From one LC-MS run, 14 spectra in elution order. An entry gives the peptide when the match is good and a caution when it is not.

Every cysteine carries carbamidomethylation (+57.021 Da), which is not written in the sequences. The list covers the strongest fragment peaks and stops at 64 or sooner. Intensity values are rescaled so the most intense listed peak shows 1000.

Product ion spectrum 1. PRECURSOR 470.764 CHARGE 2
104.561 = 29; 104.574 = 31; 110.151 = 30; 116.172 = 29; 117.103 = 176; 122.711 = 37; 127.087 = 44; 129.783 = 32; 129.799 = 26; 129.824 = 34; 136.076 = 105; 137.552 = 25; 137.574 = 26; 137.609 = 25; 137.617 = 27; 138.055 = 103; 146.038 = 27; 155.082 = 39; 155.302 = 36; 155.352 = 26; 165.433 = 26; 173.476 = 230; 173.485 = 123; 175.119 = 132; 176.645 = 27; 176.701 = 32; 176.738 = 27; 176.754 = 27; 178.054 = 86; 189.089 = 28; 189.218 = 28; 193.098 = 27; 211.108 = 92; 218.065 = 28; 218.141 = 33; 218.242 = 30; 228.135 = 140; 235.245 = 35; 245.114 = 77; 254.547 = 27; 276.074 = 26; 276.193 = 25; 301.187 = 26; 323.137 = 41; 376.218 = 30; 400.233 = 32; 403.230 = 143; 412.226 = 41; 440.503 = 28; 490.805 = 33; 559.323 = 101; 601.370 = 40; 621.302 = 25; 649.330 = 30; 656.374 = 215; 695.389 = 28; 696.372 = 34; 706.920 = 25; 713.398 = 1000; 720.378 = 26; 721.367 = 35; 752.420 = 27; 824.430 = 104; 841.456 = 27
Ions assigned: y1 +R (175.119); y3 +VE (403.230); y5 +GV (559.323); y6 +P (656.374); y7 +G (713.398); y8 +Q (841.456); b2 +VQ (228.135); y7-H2O (695.389); y7-NH3 (696.372); y8-NH3 (824.430); y8-H2O++ (412.226); b2-NH3 (211.108); int GP-CO (127.087); int GP (155.082)
Best hit: VQGPGVVER (99%)
Mods: none
Elemental formula: C40H69N13O13
Explained intensity: 50%
Taxon: Nitratidesulfovibrio vulgaris

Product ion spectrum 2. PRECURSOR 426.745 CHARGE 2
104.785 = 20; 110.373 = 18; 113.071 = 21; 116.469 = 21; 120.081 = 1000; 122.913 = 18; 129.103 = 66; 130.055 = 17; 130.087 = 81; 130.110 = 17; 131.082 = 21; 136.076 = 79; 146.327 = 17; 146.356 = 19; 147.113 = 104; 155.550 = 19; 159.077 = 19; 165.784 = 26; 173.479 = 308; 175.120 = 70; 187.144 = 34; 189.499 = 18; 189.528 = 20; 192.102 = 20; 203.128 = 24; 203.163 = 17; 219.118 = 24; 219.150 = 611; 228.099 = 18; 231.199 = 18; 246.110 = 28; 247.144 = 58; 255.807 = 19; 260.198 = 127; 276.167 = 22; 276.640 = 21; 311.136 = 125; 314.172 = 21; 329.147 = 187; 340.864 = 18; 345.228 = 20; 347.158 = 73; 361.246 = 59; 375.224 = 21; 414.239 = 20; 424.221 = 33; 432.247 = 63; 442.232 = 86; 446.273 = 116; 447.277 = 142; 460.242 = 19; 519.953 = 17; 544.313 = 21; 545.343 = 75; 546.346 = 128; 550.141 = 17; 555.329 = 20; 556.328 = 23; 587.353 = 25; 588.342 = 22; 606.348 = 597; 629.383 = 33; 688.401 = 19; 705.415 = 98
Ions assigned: y1 +K (147.113); y2 +I (260.198); y3 +T (361.246); y6 +SGT (606.348); y7 +V (705.415); b2 +FV (247.144); y1-H2O (129.103); y1-NH3 (130.087); y6-H2O (588.342); a2 (219.150); int GT-CO (131.082); int GT (159.077); int SGT-H2O (228.099); int SGT (246.110); int SGTT (347.158); imm F (120.081)
Best hit: FVSGTTIK (98%)
Mods: none
Elemental formula: C39H65N9O12
Explained intensity: 58%
Taxon: Nitratidesulfovibrio vulgaris

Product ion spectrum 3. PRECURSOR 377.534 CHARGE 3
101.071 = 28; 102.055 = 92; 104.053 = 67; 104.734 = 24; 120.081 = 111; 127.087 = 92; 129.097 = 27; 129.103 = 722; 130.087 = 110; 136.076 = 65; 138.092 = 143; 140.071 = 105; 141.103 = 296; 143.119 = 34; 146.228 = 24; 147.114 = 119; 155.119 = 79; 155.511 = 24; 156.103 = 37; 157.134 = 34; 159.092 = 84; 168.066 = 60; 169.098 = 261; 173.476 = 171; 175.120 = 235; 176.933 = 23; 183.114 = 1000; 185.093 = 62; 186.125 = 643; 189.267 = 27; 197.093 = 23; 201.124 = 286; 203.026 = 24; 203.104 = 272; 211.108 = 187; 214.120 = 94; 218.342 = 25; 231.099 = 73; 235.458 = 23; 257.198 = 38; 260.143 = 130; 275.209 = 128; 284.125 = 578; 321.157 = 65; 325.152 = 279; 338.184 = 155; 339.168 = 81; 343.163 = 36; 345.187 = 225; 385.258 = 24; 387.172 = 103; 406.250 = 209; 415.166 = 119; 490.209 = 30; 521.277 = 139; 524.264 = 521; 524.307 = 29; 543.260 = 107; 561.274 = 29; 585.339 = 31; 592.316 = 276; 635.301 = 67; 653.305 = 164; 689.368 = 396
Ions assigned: y1 +K (147.114); y2 +K (275.209); y3 +M (406.250); y4 +D (521.277); y5 +A (592.316); y6 +P (689.368); y6++ (345.187); b3 +EVN (343.163); y1-H2O (129.103); y1-NH3 (130.087); y2-H2O (257.198); b2-H2O (211.108); b3-H2O (325.152); a1 (102.055); a2 (201.124); int PAD (284.125); int PADM (415.166); int PADMK (543.260); imm M (104.053)
Best hit: EVNVPADMKK (99%)
Mods: none
Elemental formula: C48H83N13O16S
Explained intensity: 42%
Taxon: Nitratidesulfovibrio vulgaris

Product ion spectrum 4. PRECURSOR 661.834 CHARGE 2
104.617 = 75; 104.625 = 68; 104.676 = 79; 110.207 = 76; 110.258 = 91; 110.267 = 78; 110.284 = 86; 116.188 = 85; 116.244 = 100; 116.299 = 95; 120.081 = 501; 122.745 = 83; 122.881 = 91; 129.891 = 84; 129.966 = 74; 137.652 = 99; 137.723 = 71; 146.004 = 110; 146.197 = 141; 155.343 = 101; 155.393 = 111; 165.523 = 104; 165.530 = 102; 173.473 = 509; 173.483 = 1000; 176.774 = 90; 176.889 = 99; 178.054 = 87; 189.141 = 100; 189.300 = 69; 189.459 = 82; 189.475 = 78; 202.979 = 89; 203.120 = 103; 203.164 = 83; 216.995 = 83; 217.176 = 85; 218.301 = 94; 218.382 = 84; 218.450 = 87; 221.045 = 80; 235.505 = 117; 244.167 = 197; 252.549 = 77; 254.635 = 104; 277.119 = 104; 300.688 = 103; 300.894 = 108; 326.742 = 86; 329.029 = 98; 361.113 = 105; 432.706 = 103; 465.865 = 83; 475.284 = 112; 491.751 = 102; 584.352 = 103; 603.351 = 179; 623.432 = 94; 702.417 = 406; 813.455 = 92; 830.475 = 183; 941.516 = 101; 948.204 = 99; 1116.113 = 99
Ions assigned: y4 (475.284); y5 +Q (603.351); y6 +V (702.417); y7 +Q (830.475); y7-NH3 (813.455); y8-H2O (941.516); imm F (120.081)
Best hit: ESFEQVQQTVK (90%)
Mods: none
Elemental formula: C57H91N15O21
Explained intensity: 19%
Taxon: Nitratidesulfovibrio vulgaris

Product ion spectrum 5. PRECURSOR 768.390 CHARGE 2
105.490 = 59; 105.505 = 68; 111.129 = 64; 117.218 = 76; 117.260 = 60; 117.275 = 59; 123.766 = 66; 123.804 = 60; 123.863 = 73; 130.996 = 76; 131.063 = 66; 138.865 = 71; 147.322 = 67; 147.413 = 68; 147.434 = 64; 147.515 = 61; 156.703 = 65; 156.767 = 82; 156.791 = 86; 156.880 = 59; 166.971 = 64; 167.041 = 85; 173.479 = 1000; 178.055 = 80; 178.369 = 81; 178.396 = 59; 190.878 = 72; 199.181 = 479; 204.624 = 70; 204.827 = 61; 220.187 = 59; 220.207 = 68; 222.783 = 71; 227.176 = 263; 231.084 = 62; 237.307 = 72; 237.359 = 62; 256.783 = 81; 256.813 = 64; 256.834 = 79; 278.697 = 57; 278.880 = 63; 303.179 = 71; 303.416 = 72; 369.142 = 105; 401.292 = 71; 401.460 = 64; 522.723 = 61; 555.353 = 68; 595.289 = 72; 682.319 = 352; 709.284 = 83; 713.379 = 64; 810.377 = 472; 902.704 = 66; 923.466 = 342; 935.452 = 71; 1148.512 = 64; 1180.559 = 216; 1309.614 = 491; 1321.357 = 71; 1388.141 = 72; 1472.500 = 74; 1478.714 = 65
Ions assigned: y2 +QR (303.179); y4 +YE (595.289); y5 +S (682.319); y6 +Q (810.377); y7 +I (923.466); y9 +EQ (1180.559); y10 +E (1309.614); b2 +II (227.176); a2 (199.181)
Best hit: IIEEQIQSYEQR (99%)
Mods: none
Elemental formula: C66H106N18O24
Explained intensity: 37%
Taxon: Nitratidesulfovibrio vulgaris

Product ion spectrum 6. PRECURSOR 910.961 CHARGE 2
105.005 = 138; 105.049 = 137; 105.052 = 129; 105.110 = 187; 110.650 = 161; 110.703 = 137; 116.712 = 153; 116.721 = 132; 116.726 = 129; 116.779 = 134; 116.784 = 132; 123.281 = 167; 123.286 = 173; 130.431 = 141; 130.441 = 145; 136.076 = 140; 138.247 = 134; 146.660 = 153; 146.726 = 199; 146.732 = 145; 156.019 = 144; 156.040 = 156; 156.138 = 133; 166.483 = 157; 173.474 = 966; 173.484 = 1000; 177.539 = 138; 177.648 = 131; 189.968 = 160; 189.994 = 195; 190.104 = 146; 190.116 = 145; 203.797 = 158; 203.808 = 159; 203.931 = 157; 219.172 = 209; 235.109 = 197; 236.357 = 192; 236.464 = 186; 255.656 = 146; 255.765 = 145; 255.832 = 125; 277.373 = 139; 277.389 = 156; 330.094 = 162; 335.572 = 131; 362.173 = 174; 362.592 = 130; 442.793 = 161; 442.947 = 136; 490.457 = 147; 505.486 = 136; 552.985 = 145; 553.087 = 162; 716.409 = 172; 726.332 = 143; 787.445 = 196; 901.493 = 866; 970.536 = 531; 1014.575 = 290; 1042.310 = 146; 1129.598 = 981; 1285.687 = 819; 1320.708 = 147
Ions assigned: y7 (716.409); y8 +A (787.445); y9 +N (901.493); y10 +I (1014.575); y11 +D (1129.598); y13 +GV (1285.687); b2 +AY (235.109); imm Y (136.076)
Best hit: AYTEAGVDINAGNALVSR (90%)
Mods: none
Elemental formula: C77H125N23O28
Explained intensity: 26%
Taxon: Nitratidesulfovibrio vulgaris

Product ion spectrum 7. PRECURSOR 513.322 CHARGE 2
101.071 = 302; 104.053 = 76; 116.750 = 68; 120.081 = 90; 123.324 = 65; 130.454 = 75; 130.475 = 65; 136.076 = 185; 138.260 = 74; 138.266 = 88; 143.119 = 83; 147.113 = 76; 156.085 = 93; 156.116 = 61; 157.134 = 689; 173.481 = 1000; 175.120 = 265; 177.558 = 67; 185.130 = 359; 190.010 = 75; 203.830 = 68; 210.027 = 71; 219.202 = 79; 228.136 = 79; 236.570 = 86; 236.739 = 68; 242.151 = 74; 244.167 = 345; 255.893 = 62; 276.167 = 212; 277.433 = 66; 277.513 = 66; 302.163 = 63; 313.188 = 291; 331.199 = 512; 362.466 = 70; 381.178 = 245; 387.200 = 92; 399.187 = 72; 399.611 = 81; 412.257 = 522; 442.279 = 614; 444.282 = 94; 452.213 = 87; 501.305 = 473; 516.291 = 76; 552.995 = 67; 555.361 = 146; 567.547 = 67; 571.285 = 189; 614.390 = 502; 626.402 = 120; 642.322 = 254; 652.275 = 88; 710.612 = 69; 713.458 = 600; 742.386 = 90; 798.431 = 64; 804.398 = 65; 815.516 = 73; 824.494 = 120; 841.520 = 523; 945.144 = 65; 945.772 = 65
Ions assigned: y1 +K (147.113); y2 +P (244.167); y3 +S (331.199); y4 +I (444.282); y5 +G (501.305); y6 +L (614.390); y7 +V (713.458); y8 +Q (841.520); b2 +AL (185.130); b3 +Q (313.188); b4 +V (412.257); y5-H2O++ (242.151); y8-NH3 (824.494); a2 (157.134); int QV (228.136); imm Q (101.071)
Best hit: ALQVLGISPK (99%)
Mods: none
Elemental formula: C47H84N12O13
Explained intensity: 48%
Taxon: Nitratidesulfovibrio vulgaris

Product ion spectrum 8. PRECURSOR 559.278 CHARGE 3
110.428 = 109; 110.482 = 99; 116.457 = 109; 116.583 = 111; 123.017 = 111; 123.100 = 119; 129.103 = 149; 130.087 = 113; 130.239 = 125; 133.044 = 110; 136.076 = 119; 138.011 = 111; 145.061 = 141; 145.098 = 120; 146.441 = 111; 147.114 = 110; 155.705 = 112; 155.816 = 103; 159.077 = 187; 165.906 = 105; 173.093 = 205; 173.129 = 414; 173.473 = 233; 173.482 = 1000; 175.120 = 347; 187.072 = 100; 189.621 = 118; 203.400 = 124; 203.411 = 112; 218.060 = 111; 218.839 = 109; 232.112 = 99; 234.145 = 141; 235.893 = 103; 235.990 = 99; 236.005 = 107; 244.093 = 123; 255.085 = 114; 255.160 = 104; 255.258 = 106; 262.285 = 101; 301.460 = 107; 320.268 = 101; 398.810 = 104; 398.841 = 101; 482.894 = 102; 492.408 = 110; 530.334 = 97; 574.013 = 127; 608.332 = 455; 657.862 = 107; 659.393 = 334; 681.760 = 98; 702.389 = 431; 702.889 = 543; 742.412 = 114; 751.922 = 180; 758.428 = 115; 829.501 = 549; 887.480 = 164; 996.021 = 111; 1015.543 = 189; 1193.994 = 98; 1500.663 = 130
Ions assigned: y1 +R (175.120); y6 (758.428); y7 +E (887.480); y8 +Q (1015.543); y10++ +SL (608.332); y11++ +V (657.862); b2 +SG (145.061); imm C(cam) (133.044)
Best hit: SGGCVSLQEHFVTVR (90%)
Mods: only the fixed ones
Elemental formula: C71H114N22O23S
Explained intensity: 15%
Taxon: Nitratidesulfovibrio vulgaris

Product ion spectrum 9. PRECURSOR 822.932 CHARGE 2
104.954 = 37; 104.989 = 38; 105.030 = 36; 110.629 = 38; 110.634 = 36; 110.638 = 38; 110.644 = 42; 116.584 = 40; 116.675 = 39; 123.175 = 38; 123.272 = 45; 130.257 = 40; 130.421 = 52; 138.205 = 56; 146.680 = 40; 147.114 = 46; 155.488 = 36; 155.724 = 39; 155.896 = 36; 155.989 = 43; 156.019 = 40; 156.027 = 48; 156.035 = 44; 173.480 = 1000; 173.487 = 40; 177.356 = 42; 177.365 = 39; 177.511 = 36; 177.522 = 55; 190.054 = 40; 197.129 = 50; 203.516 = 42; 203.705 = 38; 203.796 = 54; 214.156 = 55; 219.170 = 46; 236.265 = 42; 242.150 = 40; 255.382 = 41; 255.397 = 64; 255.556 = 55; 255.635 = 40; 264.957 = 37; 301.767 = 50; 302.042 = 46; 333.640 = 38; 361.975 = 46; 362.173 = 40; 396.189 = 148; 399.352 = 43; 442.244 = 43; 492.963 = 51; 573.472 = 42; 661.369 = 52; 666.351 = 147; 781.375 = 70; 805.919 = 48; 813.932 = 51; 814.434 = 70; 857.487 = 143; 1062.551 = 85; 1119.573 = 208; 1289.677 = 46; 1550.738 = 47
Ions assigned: y1 +K (147.114); y6 (666.351); y7 +D (781.375); y10 +PAI (1062.551); y11 +G (1119.573); y13 +GL (1289.677); b2 +QL (242.150); b4-NH3 (396.189); a2 (214.156); prec-H2O++ (813.932); prec-H2O++ isotope (814.434)
Best hit: QLNGLGPAIDGYEGLK (90%)
Mods: none
Elemental formula: C73H117N19O24
Explained intensity: 22%
Taxon: Nitratidesulfovibrio vulgaris

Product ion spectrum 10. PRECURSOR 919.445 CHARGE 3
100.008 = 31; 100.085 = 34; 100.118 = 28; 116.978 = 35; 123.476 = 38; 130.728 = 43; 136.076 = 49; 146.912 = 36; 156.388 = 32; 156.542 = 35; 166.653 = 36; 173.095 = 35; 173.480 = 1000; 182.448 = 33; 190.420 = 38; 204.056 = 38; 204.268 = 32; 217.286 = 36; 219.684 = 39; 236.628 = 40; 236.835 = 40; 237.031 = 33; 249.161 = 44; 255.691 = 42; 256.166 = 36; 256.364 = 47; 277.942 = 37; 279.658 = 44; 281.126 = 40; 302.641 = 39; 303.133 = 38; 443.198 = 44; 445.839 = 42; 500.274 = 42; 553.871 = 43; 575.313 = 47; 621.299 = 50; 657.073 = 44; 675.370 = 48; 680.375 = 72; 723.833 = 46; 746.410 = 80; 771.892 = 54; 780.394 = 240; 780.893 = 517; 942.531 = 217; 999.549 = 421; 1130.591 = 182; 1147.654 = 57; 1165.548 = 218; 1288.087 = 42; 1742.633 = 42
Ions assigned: y6 (675.370); y7 +A (746.410); y9 +PV (942.531); y10 +G (999.549); y10++ (500.274); y11 +M (1130.591); b7 (680.375); b12 (1165.548); b15-NH3++ (723.833); imm Y (136.076)
Best hit: AASSIHIGPSEDPSNYMGPVADATLQK (90%)
Mods: none
Elemental formula: C118H186N32O42S
Explained intensity: 29%
Taxon: Nitratidesulfovibrio vulgaris

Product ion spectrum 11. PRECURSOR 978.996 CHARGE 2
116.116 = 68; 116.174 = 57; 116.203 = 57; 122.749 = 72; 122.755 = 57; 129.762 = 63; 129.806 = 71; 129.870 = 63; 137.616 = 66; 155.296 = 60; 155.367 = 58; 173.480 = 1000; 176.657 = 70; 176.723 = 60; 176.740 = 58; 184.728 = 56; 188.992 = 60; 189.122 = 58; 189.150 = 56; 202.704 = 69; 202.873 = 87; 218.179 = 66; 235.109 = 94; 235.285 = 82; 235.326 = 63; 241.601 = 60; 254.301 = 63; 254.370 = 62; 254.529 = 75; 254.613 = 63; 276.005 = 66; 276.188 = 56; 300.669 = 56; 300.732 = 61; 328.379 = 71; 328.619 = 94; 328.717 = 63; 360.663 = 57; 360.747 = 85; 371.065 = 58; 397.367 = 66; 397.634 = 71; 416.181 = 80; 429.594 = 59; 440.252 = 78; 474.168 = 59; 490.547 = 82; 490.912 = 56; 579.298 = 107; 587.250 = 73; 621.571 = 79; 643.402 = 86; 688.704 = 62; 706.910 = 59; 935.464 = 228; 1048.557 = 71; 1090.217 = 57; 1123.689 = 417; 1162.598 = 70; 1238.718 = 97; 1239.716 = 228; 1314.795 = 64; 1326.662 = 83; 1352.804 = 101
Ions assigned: y5 (579.298); y8 +DQI (935.464); y9 +I (1048.557); y10 +N (1162.598)
Best hit: VISFANYNIDQIGSM[Oxidation]IR (90%)
Mods: oxidation on M15
Elemental formula: C86H137N23O27S
Explained intensity: 8%
Taxon: Nitratidesulfovibrio vulgaris

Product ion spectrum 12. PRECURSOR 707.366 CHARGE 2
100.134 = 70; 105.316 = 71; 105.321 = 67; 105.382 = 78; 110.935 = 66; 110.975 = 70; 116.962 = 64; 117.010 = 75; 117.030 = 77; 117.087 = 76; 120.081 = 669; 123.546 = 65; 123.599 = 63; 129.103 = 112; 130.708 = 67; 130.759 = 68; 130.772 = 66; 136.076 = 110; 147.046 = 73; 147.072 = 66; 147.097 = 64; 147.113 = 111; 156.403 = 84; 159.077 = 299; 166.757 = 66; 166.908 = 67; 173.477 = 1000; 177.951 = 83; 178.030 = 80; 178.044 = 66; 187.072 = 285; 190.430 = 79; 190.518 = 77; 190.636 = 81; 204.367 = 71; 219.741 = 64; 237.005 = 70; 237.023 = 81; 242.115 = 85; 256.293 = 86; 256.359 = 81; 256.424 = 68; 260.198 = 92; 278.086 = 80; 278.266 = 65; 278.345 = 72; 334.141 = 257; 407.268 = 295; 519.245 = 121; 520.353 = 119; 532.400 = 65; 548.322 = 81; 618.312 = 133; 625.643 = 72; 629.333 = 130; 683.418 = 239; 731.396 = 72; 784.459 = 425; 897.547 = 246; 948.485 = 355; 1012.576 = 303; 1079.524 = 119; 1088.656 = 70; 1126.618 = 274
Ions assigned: y1 +K (147.113); y2 +L (260.198); y3 +F (407.268); y4 +L (520.353); y5 +Y (683.418); y6 +T (784.459); y7 +L (897.547); y8 +D (1012.576); y9 +N (1126.618); b2 +DA (187.072); y1-H2O (129.103); a2 (159.077); imm F (120.081); imm Y (136.076)
Best hit: DATNDLTYLFLK (99%)
Mods: none
Elemental formula: C65H100N14O21
Explained intensity: 41%
Taxon: Nitratidesulfovibrio vulgaris
Another precursor seems to contribute: ADFMGLDDSKWK [z=2] - b3 (334.141); y4 (548.322); y8 (948.485); y9 (1079.524)

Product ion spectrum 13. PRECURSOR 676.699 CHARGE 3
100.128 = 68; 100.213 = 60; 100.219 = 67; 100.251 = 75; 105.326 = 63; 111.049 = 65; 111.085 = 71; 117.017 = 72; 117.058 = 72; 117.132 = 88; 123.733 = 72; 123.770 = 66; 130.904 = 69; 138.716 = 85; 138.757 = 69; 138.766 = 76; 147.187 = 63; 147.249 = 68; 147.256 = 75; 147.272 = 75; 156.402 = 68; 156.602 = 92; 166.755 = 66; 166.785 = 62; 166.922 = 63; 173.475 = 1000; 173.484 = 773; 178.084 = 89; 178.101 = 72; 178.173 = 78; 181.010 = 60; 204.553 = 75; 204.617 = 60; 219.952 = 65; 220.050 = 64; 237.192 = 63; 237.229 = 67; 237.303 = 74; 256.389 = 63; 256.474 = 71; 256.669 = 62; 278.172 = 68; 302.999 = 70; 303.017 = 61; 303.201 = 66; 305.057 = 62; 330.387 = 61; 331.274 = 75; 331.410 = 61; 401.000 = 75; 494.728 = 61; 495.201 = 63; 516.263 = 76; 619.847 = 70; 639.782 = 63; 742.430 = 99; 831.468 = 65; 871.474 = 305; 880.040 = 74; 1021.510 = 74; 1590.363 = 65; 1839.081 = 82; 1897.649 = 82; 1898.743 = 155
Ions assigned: y8 (831.468); b4 (516.263); b6 +IL (742.430); b7 +E (871.474)
Best hit: RLMDILEPTQQTVDALGK (60%); other (40%)

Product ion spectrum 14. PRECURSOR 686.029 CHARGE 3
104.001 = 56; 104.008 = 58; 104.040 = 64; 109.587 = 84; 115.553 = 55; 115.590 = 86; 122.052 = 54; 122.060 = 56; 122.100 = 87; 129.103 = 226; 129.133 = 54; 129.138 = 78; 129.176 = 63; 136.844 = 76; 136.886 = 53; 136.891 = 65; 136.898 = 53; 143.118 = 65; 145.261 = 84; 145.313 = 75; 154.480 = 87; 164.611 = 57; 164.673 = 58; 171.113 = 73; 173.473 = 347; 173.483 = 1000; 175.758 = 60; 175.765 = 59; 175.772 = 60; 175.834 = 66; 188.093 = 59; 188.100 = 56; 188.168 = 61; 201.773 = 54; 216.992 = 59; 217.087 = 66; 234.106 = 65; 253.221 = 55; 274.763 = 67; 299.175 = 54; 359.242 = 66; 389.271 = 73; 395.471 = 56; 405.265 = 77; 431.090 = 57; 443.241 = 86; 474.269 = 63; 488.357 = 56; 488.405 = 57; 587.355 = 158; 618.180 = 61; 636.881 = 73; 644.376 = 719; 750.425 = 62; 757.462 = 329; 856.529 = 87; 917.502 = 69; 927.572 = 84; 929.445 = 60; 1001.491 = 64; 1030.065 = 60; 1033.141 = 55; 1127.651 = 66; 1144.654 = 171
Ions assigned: y3 +ALR (359.242); y4 +D (474.269); y5 +L (587.355); y6 +G (644.376); y7 +I (757.462); y8 +V (856.529); y9 +A (927.572); y11 +AE (1127.651); b2 +AV (171.113); b9 (929.445); a2 (143.118)
Best hit: AVDNVMGEIAEAVIGLDALR (90%)
Mods: none
Elemental formula: C88H150N24O30S
Explained intensity: 27%
Taxon: Nitratidesulfovibrio vulgaris

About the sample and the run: Taxonomy: Nitratidesulfovibrio vulgaris str. Hildenborough. The study examines how the sulfonamide antibiotic sulfamethoxazole (SMX) affects the physiology and proteome of the sulfate-reducing bacterium Nitratidesulfovibrio vulgaris Hildenborough, which transforms SMX anaerobically. Triplicate cultures grown on hydrogen plus acetate with sulfate, with or without 100 µM SMX, and SMX cultures grown with lactate and sulfate were harvested in stationary phase for label-free shotgun proteomics. Cell pellets freeze-thaw lysed, deoxycholate, DTT/IAA, in-solution trypsin digestion, BSA spike, C18 ziptip desalting; nanoLC C18 120-min gradient, Orbitrap Fusion positive mode, CID MS2 in ion trap, label-free. Digested with trypsin. Spectra were recorded on Orbitrap Fusion using HCD fragmentation.